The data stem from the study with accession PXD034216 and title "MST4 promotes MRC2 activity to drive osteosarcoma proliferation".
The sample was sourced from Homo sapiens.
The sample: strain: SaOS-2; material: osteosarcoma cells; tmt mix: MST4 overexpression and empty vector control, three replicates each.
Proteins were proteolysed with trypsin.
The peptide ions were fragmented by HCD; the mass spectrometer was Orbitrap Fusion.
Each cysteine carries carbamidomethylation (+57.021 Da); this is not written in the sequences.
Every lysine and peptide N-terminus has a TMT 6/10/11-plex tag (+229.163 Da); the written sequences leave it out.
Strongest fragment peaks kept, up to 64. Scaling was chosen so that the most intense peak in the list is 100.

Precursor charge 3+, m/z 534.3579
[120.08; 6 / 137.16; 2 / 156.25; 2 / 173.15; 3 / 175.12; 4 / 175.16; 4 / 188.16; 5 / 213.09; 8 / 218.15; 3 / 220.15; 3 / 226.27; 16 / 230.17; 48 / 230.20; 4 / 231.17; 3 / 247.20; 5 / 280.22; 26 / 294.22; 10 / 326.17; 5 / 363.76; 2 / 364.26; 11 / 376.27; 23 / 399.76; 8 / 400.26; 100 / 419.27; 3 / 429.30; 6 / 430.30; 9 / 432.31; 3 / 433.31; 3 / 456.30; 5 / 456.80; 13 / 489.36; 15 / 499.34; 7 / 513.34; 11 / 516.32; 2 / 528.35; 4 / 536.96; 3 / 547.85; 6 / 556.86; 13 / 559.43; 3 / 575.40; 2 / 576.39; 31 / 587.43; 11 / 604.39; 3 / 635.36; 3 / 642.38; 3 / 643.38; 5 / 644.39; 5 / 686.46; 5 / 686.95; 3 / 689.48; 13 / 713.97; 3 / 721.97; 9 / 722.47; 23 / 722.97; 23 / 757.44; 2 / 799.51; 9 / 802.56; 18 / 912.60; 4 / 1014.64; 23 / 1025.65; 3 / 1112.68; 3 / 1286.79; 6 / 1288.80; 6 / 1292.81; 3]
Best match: KPDILSIK
Estimated confidence: 0.99
Molecular formula: C66[13C]12H136N13[15N]3O18
Backbone bonds with an ion: 6 of 7
From protein: Protein downstream neighbor of Son (DONSON, Q9NYP3)
Position in protein: 376-383
Order not shown by the fragments: P2-D3
Ions assigned:
| m/z | ion |
|---|---|
| 213.09 | int(PD) |
| 230.17 | tag ion |
| 294.22 | b1++ |
| 326.17 | int(PDI) |
| 376.27 | y1 |
| 400.26 | b3++ |
| 456.80 | b4++ |
| 489.36 | y2 |
| 513.34 | b5++ |
| 528.35 | prec-H2O+++ |
| 547.85 | b6-H2O++ |
| 556.86 | b6++ |
| 559.43 | a1 |
| 576.39 | y3 |
| 587.43 | b1 |
| 604.39 | b7-H2O++ |
| 689.48 | y4 |
| 799.51 | b3 |
| 802.56 | y5 |
| 912.60 | b4 |
| 1014.64 | y7 |